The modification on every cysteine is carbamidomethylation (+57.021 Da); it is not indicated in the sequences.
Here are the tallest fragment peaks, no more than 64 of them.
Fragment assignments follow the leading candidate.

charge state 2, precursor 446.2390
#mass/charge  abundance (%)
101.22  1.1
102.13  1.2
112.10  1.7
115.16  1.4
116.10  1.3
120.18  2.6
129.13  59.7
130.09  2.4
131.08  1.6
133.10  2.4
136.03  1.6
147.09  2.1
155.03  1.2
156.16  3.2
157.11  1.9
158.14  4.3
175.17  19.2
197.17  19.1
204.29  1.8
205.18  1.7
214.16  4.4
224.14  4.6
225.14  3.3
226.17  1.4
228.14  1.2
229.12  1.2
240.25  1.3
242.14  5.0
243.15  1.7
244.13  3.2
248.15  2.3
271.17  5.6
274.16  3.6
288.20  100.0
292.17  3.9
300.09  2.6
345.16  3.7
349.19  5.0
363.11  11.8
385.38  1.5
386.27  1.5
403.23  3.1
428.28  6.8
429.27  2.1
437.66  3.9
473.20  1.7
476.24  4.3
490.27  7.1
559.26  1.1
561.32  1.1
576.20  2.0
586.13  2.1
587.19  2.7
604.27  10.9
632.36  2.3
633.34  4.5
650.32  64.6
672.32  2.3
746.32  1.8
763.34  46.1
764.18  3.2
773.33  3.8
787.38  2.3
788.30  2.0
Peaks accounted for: 288.20: y_2, 650.32: y_5, 763.34: y_6, 175.17: y_1, 604.27: b_5, 490.27: y_4, 271.17: y_2-NH3, 242.14: b_2, 224.14: b_2-H2O, 633.34: y_5-NH3, 214.16: a_2, 158.14: y_1-NH3, 764.18: y_6 M+1, 403.23: y_3, 587.19: b_5-NH3, 632.36: y_5-H2O
Candidates:
1. KICSDIR [0.50]
2. KICSDLR [0.50]
Observed mass: 890.463 Da

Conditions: The proteins were cleaved with trypsin. Spectra were acquired on Orbitrap Fusion Lumos. Fragments were measured at unit resolution, so match them within 0.5 m/z.